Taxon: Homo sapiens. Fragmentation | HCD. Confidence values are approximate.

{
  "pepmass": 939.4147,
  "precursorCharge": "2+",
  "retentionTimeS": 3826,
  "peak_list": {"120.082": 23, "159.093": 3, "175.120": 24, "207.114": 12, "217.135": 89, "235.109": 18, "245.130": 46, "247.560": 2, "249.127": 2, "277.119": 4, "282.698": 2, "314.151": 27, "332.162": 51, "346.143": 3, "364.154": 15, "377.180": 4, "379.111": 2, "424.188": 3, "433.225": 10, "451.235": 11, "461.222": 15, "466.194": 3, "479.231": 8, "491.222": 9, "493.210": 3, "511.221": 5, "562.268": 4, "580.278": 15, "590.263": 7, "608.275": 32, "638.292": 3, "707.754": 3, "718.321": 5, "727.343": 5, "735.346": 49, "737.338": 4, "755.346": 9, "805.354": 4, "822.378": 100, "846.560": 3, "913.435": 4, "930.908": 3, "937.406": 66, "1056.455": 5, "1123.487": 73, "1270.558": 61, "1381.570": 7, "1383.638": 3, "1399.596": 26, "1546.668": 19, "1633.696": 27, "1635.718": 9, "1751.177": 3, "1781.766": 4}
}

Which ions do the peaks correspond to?
822.378  y7
217.135  a2
1123.487  y9
937.406  y8
1270.558  y10
332.162  b3
735.346  y6
245.130  b2
608.275  b5
314.151  b3-H2O
1633.696  y13
1399.596  y11
175.120  y1
120.082  imm. F
1546.668  y12
235.109  internal FS
580.278  a5
364.154  internal SFE
461.222  b4-H2O
207.114  internal FS-CO
451.235  a4
491.222  y4
755.346  b6
479.231  b4
590.263  b5-H2O
718.321  y6-NH3
1056.455  b8
511.221  internal FSFE
737.338  b6-H2O
277.119  internal FE
377.180  y3
805.354  y7-NH3
930.908  p-NH3 2+
638.292  y5
346.143  internal SFE-H2O
424.188  internal FEF
159.093  imm. W
249.127  internal FE-CO

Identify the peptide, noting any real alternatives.
PFSFEFWDSPFNSDR
Match confidence: 0.99
Competing matches: -

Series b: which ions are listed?
b2, b3, b4, b5, b6 and b8.

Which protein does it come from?
DnaJ homolog subfamily B member 8 (DNAJB8, Q8NHS0), residues 109 to 123.

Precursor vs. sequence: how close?
Theoretical m/z = 939.4101, thus error = +4.9 ppm.